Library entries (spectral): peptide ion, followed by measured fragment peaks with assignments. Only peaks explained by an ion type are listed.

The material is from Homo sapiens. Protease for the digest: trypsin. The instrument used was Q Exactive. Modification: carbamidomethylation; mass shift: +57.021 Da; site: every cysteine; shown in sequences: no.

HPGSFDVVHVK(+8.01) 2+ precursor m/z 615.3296
110.071   10000 imm. H
120.081   373 imm. F
137.117   876 y1-H2O
155.082   257 internal PG
155.127   485 y1
209.140   497 internal VH-CO
235.119   2244 b2
237.135   700 internal VH
254.195   662 y2
274.130   422 b3-H2O
336.203   183 internal VVH
391.254   643 y3
420.205   224 b8++
479.732   393 b9-H2O++
488.733   275 b9++
504.209   182 internal PGSFD
546.798   445 y10++
606.324   483 precursor-H2O++
722.328   237 b7-H2O
821.392   909 b8-H2O
839.405   537 b8
995.538   363 y9
Reliability: very strong

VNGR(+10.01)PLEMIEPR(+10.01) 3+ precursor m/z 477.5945
102.055   589 imm. E
104.053   1099 imm. M
167.117   229 y1-H2O
183.149   550 internal PL-CO
185.127   2524 y1
197.092   470 b2-NH3
211.144   346 internal PL
214.119   417 b2
224.138   495 internal GR(+10.01)
282.180   10000 y2
338.182   872 internal NGR(+10.01)
340.186   363 internal PLE
393.210   324 y3-H2O
411.223   635 y3
420.224   247 b4-NH3
524.306   952 y4
609.331   1648 y10++
630.355   305 b6-NH3
655.346   1135 y5
657.344   428 y11-H2O++
657.842   699 y11-NH3++
666.354   3337 y11++
759.407   453 b7-NH3
776.430   590 b7
784.395   475 y6
897.475   178 y7
907.464   289 b8
994.525   1300 y8
Reliability: very strong

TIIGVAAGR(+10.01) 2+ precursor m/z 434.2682
72.081   715 imm. V
74.060   360 a1
86.096   4133 imm. L/I
129.102   114 internal GV-CO
143.118   455 internal IG-CO
157.098   152 internal GV
171.113   431 internal IG
185.127   528 y1
187.144   10000 a2
215.139   2544 b2
228.135   317 internal GVA
242.149   195 y2
270.181   167 internal IGV
299.171   164 internal GVAA
313.187   382 y3
384.223   817 y4
483.292   367 y5
540.313   2061 y6
653.397   1466 y7
Reliability: very strong

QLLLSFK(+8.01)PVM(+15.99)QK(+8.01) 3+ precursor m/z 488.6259
101.071   522 a1
104.053   466 imm. M
120.081   4795 imm. F
137.116   10000 y1-H2O
155.128   1283 y1
214.155   838 a2
224.139   1904 b2-H2O
225.123   473 b2-NH3
242.152   386 b2
281.676   493 y5-CH4SO++
313.677   390 y5++
337.222   852 b3-H2O
344.164   519 internal PVM(+15.99)
430.221   867 y3
529.284   447 y4
555.324   627 y9++
562.344   1738 y5-CH4SO
626.342   2610 y5
Reliability: very strong

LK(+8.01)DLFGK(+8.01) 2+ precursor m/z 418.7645
86.096   6812 imm. L/I
120.081   1083 imm. F
137.116   10000 y1-H2O
155.127   1082 y1
194.139   425 y2-H2O
201.123   442 internal DL-CO
212.149   2048 y2
229.118   660 internal DL
233.172   109 b2-NH3
250.201   164 b2
359.217   1288 y3
362.223   483 y6++
365.227   282 b3
376.188   107 internal DLF
472.301   451 y4
512.296   143 internal K(+8.01)DLF
569.315   108 y5-H2O
587.327   1260 y5
723.434   447 y6
Reliability: very strong

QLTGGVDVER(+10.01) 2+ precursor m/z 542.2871
84.044   3122 imm. E-H2O
86.096   6999 imm. L/I
101.071   2776 a1
102.055   737 imm. E
131.082   1286 internal TG-CO
141.066   1827 internal TG-H2O
159.077   2201 internal TG
185.127   7406 y1
214.155   10000 a2
215.103   678 internal VD
216.098   1626 internal TGG
224.140   5042 b2-H2O
225.123   2716 b2-NH3
229.118   627 internal VE
242.150   2258 b2
314.169   1774 y2
325.188   829 b3-H2O
326.171   1878 b3-NH3
329.146   838 internal GGVD
383.192   869 b4-NH3
413.239   5664 y3
440.215   707 b5-NH3
528.265   5125 y4
533.282   2385 precursor-H2O++
627.334   1540 y5
653.324   650 b7-H2O
684.355   3741 y6
741.376   6106 y7
824.407   625 y8-H2O
842.425   7733 y8
Reliability: very strong